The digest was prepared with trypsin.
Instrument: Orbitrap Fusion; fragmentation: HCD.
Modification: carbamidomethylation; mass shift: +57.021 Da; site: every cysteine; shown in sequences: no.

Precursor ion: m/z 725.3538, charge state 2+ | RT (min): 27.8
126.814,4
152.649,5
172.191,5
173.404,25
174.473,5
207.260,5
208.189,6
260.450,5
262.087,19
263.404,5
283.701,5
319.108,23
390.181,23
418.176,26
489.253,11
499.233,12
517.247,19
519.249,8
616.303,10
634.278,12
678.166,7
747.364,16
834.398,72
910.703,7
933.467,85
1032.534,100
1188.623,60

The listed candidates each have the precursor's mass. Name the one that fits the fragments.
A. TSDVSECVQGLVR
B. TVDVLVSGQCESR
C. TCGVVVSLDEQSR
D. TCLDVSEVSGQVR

C, i.e. TCGVVVSLDEQSR. The counts of b and y ions that match are 0 for A, 0 for B, 11 for C and 2 for D.

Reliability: 99%
Ions assigned:
1032.534  y9
933.467  y8
834.398  y7
1188.623  y11
418.176  b4
390.181  a4
319.108  b3
262.087  b2
517.247  b5
747.364  y6
499.233  b5-H2O
634.278  y5
489.253  a5
519.249  y4